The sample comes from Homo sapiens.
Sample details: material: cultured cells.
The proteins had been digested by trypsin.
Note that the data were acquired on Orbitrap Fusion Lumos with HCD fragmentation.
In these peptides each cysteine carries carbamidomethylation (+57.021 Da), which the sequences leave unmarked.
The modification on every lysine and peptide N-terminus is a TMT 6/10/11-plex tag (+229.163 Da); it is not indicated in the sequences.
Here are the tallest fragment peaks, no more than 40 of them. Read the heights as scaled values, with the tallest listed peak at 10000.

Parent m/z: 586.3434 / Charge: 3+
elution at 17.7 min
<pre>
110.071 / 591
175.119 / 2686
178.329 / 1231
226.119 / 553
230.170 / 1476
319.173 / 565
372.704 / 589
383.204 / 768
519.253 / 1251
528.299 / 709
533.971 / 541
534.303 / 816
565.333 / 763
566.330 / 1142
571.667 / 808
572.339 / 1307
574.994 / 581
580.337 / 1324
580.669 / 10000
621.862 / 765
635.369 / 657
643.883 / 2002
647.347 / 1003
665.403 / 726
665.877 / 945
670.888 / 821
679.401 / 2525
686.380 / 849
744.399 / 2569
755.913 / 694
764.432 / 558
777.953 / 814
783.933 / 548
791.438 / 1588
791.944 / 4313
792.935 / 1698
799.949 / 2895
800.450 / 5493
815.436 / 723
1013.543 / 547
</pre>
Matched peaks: y1 +R at 175.119, y10(2+) at 621.862, y11(2+) +E at 686.380, b8(2+) at 643.883, b9(2+) +A at 679.401, y3-NH3 at 383.204, b8-NH3(2+) at 635.369, b9-NH3(2+) at 670.888, prec-H2O(3+) at 580.337, prec-NH3(3+) at 580.669, int PQ at 226.119, cleaved tag at 230.170
Likeliest peptide: RENKGATAAPQR, probability 90%
Modifications: only the fixed ones
Elemental formula: C68[13C]8H131N23[15N]2O22
Monoisotopic mass: 1756.0110 Da
Precursor error: -1.5 ppm
Backbone bonds with an ion: 5 of 11
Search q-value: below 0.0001
Protein: WW domain-binding protein 11 (WBP11, Q9Y2W2)
Position in protein: 587-598
Taxon: Homo sapiens
Neutral mass: 1756.008 Da